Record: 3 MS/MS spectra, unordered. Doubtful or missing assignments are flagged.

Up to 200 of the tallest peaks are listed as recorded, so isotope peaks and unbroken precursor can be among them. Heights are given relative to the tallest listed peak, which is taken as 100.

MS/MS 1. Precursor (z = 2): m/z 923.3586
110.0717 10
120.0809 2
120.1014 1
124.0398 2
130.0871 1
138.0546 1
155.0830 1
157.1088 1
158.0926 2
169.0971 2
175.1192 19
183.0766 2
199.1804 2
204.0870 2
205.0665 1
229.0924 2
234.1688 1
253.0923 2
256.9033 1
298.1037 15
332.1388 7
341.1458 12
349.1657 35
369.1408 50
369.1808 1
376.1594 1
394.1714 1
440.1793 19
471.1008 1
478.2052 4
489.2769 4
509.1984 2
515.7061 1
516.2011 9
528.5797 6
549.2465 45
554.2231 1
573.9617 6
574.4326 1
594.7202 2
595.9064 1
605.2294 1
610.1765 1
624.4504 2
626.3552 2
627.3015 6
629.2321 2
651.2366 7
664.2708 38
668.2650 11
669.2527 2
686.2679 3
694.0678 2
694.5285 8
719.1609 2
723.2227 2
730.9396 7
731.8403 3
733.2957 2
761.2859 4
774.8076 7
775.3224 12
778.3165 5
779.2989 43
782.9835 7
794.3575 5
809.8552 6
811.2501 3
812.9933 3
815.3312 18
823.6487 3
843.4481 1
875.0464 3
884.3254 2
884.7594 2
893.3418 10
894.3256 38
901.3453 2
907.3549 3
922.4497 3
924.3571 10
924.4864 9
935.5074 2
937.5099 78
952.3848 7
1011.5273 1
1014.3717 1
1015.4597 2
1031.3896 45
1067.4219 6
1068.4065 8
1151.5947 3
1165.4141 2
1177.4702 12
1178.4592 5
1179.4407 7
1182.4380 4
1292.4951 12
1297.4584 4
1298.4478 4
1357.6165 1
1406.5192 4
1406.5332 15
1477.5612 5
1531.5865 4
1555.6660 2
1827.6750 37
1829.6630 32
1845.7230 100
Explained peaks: none made
Putative peptide: unidentified

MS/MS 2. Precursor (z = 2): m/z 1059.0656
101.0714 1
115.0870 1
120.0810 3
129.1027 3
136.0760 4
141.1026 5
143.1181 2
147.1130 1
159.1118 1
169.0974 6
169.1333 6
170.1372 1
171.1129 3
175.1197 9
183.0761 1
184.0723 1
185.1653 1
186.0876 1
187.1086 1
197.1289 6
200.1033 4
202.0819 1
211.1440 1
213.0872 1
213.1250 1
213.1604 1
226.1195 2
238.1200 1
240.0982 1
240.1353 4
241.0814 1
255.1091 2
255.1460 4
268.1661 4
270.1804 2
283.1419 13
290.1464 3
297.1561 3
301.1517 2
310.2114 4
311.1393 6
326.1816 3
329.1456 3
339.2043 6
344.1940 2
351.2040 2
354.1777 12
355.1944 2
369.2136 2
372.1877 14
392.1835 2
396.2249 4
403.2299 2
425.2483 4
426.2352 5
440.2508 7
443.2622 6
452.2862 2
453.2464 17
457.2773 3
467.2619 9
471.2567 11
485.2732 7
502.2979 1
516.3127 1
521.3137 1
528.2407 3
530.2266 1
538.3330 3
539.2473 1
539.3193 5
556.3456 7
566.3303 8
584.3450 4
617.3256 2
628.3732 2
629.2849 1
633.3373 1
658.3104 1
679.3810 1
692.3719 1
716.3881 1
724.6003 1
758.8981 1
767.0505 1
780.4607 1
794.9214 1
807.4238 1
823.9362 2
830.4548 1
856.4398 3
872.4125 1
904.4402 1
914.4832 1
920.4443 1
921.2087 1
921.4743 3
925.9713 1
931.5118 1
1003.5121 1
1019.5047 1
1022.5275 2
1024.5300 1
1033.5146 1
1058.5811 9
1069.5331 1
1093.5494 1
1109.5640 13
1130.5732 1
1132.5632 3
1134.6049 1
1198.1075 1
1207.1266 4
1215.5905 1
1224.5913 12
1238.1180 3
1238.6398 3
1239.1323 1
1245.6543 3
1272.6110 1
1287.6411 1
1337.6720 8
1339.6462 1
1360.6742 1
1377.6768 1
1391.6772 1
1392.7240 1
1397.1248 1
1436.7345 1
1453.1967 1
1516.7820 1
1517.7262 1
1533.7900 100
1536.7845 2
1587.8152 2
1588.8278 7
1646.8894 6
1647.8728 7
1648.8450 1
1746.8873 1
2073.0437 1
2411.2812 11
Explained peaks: none made
Putative peptide: unidentified

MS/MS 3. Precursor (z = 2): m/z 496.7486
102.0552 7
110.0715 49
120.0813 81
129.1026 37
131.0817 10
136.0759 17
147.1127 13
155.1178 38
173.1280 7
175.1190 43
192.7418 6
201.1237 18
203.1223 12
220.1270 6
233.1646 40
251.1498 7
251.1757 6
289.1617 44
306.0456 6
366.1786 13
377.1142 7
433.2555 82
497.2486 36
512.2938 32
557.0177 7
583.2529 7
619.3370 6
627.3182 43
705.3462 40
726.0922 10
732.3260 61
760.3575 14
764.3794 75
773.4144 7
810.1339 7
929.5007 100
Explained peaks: none made
Putative peptide: none found

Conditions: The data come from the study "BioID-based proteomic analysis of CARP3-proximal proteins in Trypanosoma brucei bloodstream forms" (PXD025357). This one is from Trypanosoma brucei. For digestion, trypsin was used. Data acquired on Q Exactive. The software merged each recognised isotope cluster into one peak at charge 1.